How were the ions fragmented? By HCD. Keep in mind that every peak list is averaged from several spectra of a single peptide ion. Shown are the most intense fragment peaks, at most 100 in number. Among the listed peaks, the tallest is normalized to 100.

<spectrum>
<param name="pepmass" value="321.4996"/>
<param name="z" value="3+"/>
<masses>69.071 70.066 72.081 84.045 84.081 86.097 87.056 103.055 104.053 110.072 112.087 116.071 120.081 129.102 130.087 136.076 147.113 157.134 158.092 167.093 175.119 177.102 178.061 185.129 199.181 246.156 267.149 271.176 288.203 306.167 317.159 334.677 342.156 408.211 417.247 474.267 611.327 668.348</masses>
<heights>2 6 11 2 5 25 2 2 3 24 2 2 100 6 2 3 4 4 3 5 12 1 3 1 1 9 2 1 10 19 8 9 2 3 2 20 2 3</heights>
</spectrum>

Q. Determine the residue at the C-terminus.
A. Arginine [R].

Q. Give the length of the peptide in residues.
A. Residues: 8.

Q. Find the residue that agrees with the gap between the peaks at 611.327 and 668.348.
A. It works out to 57.021, which fits glycine (G) (residue mass 57.021).

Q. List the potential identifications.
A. FFGHGELR
ID confidence: 99%

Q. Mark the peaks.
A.
m/z 175.12: y1
m/z 288.20: y2
m/z 417.25: y3
m/z 474.27: y4
m/z 611.33: y5
m/z 306.17: y5^2+
m/z 668.35: y6
m/z 334.68: y6^2+
m/z 408.21: y7^2+
m/z 158.09: y1-NH3
m/z 271.18: y2-NH3
m/z 267.15: a2
m/z 342.16: internal-FGH
m/z 84.05: imm(E-H2O)
m/z 86.10: imm(L/I)
m/z 110.07: imm(H)
m/z 112.09: imm(R-NH3)
m/z 120.08: imm(F)

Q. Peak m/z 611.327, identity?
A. It is y5 at m/z 611.327: the last 5 residues (HGELR), charge 1+.